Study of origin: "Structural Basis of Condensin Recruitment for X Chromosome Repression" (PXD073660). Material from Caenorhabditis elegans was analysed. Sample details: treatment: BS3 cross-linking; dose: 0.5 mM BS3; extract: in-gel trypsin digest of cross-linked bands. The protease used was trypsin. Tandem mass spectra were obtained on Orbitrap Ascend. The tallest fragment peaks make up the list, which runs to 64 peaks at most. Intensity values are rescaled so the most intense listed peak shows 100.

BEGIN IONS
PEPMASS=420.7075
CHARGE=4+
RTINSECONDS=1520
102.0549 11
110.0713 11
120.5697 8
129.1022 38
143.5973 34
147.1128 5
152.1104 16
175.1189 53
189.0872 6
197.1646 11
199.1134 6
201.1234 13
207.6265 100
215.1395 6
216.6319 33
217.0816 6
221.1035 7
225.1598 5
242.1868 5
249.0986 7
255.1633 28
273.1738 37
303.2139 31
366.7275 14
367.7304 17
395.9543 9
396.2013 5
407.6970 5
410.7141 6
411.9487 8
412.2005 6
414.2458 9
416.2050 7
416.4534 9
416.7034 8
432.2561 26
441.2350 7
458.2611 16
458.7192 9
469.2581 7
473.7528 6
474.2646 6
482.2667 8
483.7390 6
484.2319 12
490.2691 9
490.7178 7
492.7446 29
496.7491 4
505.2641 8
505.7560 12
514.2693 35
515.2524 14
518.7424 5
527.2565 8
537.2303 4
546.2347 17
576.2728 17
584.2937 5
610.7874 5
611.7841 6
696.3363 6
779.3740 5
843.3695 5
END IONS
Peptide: KLSELEHM[+15.9949]C[+47.9847]LEKR
Probability correct: 90%
PTMs: oxidation on M8 and trioxidation on C9 | Theoretical neutral mass: 1678.8018 Da | Error: -0.6 ppm | Share of listed intensity explained: 63% | Backbone bonds with an ion: 9 of 12 | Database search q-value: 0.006 | Taxon: Caenorhabditis elegans
Fragment assignments: 207.6265: y3-18^2+; 175.1189: y1; 273.1738: y4^2+; 143.5973: y2-17^2+; 216.6319: y3^2+; 303.2139: y2; 492.7446: b8^2+; 432.2561: y3; 546.2347: y8-18^2+; 152.1104: y2^2+; 458.2611: b4; 201.1234: internal-LS; 484.2319: b8-17^2+; 110.0713: Imm-H; 102.0549: Imm-E; 414.2458: y3-18; 416.4534: p-17^4+; 458.7192: y7-64^2+; 416.7034: p-17^4+ M+1; 490.7178: y7^2+; 441.2350: b4-17; 416.2050: p-18^4+; 696.3363: y5; 189.0872: internal-SE-28; 410.7141: b7-17^2+; 483.7390: b8-18^2+; 217.0816: internal-SE; 611.7841: y9^2+; 242.1868: b2; 843.3695: y6; 225.1598: b2-17; 779.3740: y6-64